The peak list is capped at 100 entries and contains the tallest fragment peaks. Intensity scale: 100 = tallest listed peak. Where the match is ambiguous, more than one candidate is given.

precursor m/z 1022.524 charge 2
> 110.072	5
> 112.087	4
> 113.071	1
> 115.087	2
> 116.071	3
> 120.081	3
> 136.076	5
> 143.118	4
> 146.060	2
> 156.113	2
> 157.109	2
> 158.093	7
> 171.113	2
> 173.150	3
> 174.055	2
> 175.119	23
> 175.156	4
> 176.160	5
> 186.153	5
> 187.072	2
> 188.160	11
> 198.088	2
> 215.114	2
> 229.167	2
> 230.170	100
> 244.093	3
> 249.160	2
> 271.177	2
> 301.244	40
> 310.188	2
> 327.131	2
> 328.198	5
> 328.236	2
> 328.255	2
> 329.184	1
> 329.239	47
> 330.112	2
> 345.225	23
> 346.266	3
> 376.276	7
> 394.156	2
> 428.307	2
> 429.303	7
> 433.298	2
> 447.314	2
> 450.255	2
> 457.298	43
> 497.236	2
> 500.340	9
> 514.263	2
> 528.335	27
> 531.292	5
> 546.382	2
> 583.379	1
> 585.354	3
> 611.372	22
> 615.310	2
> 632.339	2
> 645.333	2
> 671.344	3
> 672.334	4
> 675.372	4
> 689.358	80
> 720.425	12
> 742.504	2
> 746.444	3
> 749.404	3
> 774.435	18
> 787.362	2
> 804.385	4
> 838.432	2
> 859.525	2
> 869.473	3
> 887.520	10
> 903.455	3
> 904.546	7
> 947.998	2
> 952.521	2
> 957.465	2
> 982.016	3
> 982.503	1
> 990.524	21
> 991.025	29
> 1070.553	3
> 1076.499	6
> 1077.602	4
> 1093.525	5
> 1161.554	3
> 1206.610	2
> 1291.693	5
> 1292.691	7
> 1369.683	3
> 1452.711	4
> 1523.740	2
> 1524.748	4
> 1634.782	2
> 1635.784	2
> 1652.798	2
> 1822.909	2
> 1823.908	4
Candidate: [+229.1629]-VQAM[+15.9949]YIW[+3.9949]VDGTGEGLR - probable, 90%
Modified residues: a TMT 6/10/11-plex tag on the N-terminus, oxidation on M4 and oxidation to kynurenine on W7 | Elemental formula: C87[13C]4H143N22[15N]O28S | Monoisotopic mass: 2043.0298 Da | Share of listed intensity explained: 79% | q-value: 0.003 | Protein match: Glutamine synthetase (Glul, P15105) | Species: Mus musculus | Precursor neutral mass: 2043.033 Da
Assignments: 112.087 = immonium R-NH3 | 136.076 = immonium Y | 143.118 = int GL-CO | 157.109 = y1-H2O | 158.093 = y1-NH3 | 171.113 = int GL | 175.119 = y1 | 187.072 = int GE | 230.170 = tag ion | 244.093 = int GEG | 271.177 = y2-NH3 | 301.244 = a1 | 328.198 = y3-NH3 | 329.239 = b1 | 345.225 = y3 | 429.303 = a2 | 457.298 = b2 | 500.340 = a3 | 514.263 = y5-NH3 | 528.335 = b3 | 531.292 = y5 | 611.372 = b4-CH4SO | 615.310 = y6-NH3 | 632.339 = y6 | 671.344 = y7-H2O | 672.334 = y7-NH3 | 675.372 = b4 | 689.358 = y7 | 774.435 = b5-CH4SO | 787.362 = y8-NH3 | 804.385 = y8 | 838.432 = b5 | 887.520 = b6-CH4SO | 903.455 = y9 | 990.524 = precursor-CH4SO^2 | 991.025 = precursor-CH4SO^2 isotope | 1076.499 = y10-NH3 | 1077.602 = b7-CH4SO | 1093.525 = y10 | 1206.610 = y11 | 1291.693 = b9-CH4SO | 1292.691 = b9-CH4SO isotope | 1369.683 = y12 | 1452.711 = y13-CH4SO

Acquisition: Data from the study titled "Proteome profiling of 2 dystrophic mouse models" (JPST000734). Biological source: Mus musculus. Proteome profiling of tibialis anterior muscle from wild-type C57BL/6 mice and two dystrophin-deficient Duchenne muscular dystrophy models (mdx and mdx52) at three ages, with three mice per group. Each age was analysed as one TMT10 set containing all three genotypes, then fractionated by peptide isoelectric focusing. The digesting enzyme was trypsin. The measurements used Q Exactive as the mass spectrometer and HCD for fragmentation.